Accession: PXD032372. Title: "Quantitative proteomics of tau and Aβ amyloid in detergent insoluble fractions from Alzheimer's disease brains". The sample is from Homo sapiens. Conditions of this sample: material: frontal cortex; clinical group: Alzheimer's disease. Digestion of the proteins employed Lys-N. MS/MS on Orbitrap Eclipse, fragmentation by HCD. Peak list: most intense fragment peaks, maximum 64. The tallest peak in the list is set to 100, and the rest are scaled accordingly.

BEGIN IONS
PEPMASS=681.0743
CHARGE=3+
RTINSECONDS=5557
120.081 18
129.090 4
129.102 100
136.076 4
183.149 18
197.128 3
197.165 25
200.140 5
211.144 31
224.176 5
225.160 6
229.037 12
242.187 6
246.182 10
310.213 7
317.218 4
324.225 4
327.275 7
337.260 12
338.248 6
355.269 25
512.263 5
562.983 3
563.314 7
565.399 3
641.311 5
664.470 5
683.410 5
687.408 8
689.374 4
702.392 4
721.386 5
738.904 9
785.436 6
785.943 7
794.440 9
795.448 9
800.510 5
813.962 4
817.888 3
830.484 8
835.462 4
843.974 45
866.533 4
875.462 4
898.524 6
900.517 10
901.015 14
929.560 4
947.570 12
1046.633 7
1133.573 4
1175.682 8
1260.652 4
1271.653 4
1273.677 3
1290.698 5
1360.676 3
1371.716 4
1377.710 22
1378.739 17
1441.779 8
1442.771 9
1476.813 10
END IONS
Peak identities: 246.182 y2 | 317.218 y3 | 687.408 y6 | 800.510 y7 | 947.570 y8 | 1046.633 y9 | 1175.682 y10 | 1290.698 y11 | 1377.710 y12 | 689.374 y12++ | 1476.813 y13 | 738.904 y13++ | 795.448 y14++ | 843.974 y15++ | 562.983 y15+++ | 900.517 y16++ | 242.187 b2 | 355.269 b3 | 565.399 b5 | 664.470 b6 | 866.533 b8 | 898.524 b16++ | 929.560 y8-H2O | 1273.677 y11-NH3 | 835.462 y15-NH3++ | 224.176 b2-H2O | 225.160 b2-NH3 | 337.260 b3-H2O | 338.248 b3-NH3 | 324.225 b6-NH3++ | 327.275 a3 | 183.149 internal-LP-CO | 200.140 internal-AK | 211.144 internal-LP | 310.213 internal-PLV | 641.311 internal-PLVSDE | 120.081 imm(F) | 901.015 y16++ 13C
Rank 1: KLLPLVSDEVFIRDVAKV (prob. 99%)
Formula: C95H161N23O26
Backbone bonds with an ion: 13 of 17
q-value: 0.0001
Protein: Glycogen phosphorylase, brain form (PYGB, P11216)
Location: 521-538
Organism: Homo sapiens
Residues whose order the peaks leave open: K1-L2, R13-V15, K17-V18